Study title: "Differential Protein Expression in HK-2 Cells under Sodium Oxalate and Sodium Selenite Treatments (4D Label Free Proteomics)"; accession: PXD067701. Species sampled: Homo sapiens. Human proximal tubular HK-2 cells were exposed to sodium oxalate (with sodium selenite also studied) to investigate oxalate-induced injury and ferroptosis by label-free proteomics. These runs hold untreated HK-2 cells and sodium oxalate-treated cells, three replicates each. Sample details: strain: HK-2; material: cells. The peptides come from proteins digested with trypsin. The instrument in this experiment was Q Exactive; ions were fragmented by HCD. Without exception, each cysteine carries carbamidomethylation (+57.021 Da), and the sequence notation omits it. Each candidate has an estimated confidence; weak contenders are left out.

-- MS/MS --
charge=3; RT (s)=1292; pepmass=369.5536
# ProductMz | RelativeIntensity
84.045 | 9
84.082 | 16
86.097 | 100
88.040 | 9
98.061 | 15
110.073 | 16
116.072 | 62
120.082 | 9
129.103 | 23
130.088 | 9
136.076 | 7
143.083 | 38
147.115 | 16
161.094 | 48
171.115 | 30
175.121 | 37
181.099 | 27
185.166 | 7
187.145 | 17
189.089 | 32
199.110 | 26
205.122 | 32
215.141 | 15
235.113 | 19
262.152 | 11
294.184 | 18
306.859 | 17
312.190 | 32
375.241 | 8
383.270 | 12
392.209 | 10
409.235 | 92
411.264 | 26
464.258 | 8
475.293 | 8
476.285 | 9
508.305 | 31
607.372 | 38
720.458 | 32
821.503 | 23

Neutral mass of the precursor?
1105.639 Da, which is the difference m/z − 1.00728 multiplied by 3.

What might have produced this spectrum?
STPTLVVPHR (prob. 0.99)

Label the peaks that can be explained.
| m/z | ion |
|---|---|
| 86.097 | immonium L/I |
| 110.073 | immonium H |
| 161.094 | a2 |
| 171.115 | int TP-CO |
| 175.121 | y1 |
| 181.099 | int TP-H2O |
| 187.145 | int TL-CO |
| 189.089 | b2 |
| 199.110 | int TP |
| 205.122 | y3^2 |
| 215.141 | int TL |
| 306.859 | y8^3 |
| 392.209 | y3-NH3 |
| 409.235 | y3 |
| 411.264 | int PTLV |
| 508.305 | y4 |
| 607.372 | y5 |
| 720.458 | y6 |
| 821.503 | y7 |